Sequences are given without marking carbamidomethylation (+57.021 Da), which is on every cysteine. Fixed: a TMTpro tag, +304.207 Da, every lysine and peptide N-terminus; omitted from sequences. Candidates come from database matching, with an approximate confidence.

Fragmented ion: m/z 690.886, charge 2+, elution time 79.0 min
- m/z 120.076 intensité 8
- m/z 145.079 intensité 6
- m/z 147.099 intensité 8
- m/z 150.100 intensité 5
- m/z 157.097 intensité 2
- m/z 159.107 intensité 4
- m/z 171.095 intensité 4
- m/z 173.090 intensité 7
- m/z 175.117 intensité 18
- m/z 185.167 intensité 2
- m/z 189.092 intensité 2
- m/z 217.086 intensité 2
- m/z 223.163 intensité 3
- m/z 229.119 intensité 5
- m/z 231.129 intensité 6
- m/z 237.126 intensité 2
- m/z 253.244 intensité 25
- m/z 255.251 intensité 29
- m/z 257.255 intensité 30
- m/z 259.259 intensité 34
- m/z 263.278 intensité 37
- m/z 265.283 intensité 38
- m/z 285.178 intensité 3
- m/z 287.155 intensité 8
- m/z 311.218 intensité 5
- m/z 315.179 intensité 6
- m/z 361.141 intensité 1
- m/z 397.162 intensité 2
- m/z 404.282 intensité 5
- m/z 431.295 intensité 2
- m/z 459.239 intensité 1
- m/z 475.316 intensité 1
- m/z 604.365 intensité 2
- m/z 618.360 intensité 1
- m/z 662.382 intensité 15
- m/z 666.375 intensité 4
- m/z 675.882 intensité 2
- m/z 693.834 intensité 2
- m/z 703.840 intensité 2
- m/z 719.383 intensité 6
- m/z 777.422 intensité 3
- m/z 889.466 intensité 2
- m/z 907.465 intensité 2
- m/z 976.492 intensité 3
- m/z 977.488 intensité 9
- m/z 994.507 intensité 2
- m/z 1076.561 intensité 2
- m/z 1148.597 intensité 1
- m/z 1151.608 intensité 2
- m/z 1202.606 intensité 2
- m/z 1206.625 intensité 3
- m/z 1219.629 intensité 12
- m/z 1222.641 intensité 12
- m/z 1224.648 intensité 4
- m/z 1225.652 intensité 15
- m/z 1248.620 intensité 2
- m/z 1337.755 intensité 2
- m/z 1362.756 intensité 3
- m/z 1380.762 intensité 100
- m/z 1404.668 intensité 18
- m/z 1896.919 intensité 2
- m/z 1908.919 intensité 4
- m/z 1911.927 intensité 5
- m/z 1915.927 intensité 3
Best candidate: VAEDTSSVLR
Estimated probability: 90%
Competing matches: n/a
Mods: only the fixed ones
Monoisotopic mass: 1379.7581 Da
Matched intensity: 30%
Peaks accounted for:
m/z 175.12: y1+ +R
m/z 662.38: y6+
m/z 777.42: y7+ +D
m/z 977.49: y9+ +AE
m/z 404.28: b1+ +V
m/z 475.32: b2+ +A
m/z 604.37: b3+ +E
m/z 719.38: b4+ +D
m/z 907.47: b6+ +TS
m/z 994.51: b7+ +S
m/z 889.47: b6-H2O+
m/z 976.49: b7-H2O+
m/z 1380.76: p+

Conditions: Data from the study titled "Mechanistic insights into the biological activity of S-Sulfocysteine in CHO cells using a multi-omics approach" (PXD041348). The sample was obtained from Cricetulus griseus. Cleavage enzyme: trypsin. The mass spectrometer was timsTOF Pro.